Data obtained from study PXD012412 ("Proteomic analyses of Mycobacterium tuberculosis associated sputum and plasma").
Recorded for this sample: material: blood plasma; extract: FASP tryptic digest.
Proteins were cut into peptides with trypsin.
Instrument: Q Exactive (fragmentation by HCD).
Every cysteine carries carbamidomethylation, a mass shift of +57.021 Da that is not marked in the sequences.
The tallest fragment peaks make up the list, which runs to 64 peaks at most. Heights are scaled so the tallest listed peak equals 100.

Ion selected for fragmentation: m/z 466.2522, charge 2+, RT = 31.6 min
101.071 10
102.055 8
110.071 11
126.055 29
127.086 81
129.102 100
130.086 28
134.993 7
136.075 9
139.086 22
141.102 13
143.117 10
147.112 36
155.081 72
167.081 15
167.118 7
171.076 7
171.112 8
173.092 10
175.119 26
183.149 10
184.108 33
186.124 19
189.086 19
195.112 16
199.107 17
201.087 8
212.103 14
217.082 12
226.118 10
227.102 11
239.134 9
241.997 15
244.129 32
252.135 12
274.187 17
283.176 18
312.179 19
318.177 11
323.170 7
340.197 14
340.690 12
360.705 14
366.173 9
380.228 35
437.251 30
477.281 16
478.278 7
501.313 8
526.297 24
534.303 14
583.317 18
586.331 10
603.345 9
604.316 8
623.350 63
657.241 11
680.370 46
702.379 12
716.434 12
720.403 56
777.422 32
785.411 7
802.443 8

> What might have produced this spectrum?
GPPGPPGPAGK
Estimated confidence: confident
Close rivals: nothing close

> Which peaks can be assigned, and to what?
* 127.086 = a(2)
* 129.102 = y(1)-H2O
* 130.086 = y(1)-NH3
* 147.112 = y(1)
* 155.081 = b(2)
* 186.124 = y(2)-H2O
* 226.118 = int GPA
* 252.135 = b(3)
* 312.179 = y(7)(2+)
* 323.170 = int PGPA
* 340.690 = y(8)(2+)
* 526.297 = y(6)
* 623.350 = y(7)
* 680.370 = y(8)
* 777.422 = y(9)

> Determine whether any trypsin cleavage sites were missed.
No, none.

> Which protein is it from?
Collagen alpha-1(I) chain (COL1A1, P02452, Homo sapiens), residues 893 to 903 (shared; other genes: 1).

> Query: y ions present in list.
y1, y6, y7, y8 and y9.

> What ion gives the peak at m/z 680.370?
The identity of the m/z 680.370 peak is y(8): the last 8 residues (GPPGPAGK), charge 1+.